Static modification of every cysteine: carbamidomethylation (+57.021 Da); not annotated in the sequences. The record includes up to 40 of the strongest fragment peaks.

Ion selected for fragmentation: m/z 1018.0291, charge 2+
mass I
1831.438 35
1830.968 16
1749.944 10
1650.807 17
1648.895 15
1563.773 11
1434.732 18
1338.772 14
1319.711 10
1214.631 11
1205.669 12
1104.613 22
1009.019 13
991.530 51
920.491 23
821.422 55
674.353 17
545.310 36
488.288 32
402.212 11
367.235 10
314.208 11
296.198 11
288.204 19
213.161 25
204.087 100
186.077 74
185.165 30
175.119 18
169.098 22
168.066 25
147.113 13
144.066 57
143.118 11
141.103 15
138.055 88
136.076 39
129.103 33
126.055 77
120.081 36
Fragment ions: y1 +K (147.113), y4 +PPF (488.288), y5 +G (545.310), y6 +E (674.353), y7 +F (821.422), y8 +V (920.491), y9 +A (991.530), y10 +I (1104.613), y11 +T (1205.669), y12 +N (1319.711), y13 +D (1434.732), y14 +E (1563.773), y15 +S (1650.807), b2 +IV (213.161), b3 +T (314.208), b12 (1214.631), y1-H2O (129.103), b3-H2O (296.198), b4-H2O (367.235), a2 (185.165), precursor-H2O++ (1009.019), immonium F (120.081)
Top candidate: IVTASEDNTIAVFEGPPFK 99%
Precursor error: +6.2 ppm
Cleavages seen: 15 of 18
Measured neutral mass: 2034.044 Da

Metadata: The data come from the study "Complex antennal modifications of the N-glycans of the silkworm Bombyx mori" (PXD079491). The biological material was derived from Bombyx mori. Silkworm proteins, HILIC-enriched and trypsin-digested in solution (or gel bands in-gel digested), run on an Ultimate 3000 nano-HPLC with PepMap precolumn and a Q Exactive HF by LC-MS/MS. Experimental condition: extract: HILIC glycopeptide enrichment, trypsin in-solution digest. Proteins were digested with trypsin. The peptide ions were fragmented by HCD; the mass spectrometer was Q Exactive HF.